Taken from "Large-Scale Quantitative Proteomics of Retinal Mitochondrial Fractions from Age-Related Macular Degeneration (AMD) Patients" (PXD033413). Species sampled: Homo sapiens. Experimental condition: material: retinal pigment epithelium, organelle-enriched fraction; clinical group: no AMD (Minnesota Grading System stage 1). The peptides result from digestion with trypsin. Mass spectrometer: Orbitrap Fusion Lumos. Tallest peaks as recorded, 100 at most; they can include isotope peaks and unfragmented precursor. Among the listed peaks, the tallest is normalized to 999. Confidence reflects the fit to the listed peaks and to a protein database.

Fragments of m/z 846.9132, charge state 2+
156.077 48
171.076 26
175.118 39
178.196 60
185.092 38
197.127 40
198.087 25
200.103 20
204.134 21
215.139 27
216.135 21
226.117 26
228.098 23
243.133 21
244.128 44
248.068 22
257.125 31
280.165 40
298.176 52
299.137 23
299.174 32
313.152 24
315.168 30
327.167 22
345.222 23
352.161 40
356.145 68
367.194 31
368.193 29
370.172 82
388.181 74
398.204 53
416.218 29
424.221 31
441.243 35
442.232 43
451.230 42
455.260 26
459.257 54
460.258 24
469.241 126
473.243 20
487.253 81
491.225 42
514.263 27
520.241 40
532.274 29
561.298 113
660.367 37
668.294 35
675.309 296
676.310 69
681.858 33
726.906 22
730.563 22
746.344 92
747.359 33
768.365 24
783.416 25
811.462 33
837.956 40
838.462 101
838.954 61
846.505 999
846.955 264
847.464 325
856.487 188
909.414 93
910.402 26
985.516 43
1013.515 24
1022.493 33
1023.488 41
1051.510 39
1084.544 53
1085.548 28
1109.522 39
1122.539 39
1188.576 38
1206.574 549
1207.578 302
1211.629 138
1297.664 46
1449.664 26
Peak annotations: 156.077: y1, 491.225: y4, 675.309: y6, 746.344: y7, 909.414: y8, 1022.493: y9, 1109.522: y10, 1206.574: y11, 244.128: b3, 388.181: b5, 487.253: b6, 1188.576: y11-H2O, 226.117: b3-H2O, 313.152: b4-H2O, 370.172: b5-H2O, 469.241: b6-H2O, 216.135: a3, 459.257: a6, 185.092: internal PS, 197.127: internal VP, 280.165: internal PSI-H2O, 298.176: internal PSI, 520.241: internal PSTYA, 532.274: internal PSIYA, 460.258: a6 isotope, 676.310: y6 isotope, 1023.488: y9 isotope, 1207.578: y11 isotope
Best hit: AATSGVPSIYAPSTYAH (confident, 99%)
Formula: C76H113N19O25
Measured neutral mass: 1691.812 Da
Peptide ends: one end was not made by the enzyme
Order taken from the database: A1-T3, S4-G5, P12-S13, T14-A16